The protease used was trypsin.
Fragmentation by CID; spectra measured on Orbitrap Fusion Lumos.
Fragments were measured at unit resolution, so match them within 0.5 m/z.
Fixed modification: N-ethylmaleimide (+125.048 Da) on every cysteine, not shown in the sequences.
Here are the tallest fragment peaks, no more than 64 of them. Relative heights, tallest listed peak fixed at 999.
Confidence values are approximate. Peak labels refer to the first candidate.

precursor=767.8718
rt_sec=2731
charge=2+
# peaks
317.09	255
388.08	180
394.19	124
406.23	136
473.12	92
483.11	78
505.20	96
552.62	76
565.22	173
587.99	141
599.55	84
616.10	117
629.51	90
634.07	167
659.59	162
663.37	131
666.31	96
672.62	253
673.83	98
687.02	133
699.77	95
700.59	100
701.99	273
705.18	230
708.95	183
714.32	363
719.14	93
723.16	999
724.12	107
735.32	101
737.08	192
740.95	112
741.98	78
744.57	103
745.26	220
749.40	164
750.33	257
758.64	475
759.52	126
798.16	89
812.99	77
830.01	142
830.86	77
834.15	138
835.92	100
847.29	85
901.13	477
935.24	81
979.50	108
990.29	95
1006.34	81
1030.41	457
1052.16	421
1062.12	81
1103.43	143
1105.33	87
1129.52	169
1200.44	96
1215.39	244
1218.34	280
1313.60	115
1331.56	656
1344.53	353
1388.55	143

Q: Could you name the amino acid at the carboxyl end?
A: Lysine, K.

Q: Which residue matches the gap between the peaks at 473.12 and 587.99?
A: Subtraction gives 114.87, which matches the residue mass of aspartate (D) (115.03).

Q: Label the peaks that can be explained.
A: 317.09 y3, 388.08 b3-H2O, 406.23 b3, 473.12 y5, 505.20 b4, 565.22 y11++, 587.99 y6, 616.10 b5-H2O, 634.07 b5, 705.18 b6, 758.64 prec-H2O++, 901.13 y9, 1030.41 y10, 1062.12 b9, 1129.52 y11, 1200.44 b11-H2O, 1218.34 b11, 1313.60 b12-H2O, 1331.56 b12, 1388.55 b13

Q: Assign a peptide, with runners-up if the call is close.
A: EFEVEAQNDGVIGK
Confidence in the match: 0.99
Could also be: n/a

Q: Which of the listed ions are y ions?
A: y3, y5, y6, y9, y10 and y11.

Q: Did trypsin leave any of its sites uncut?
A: Zero missed sites.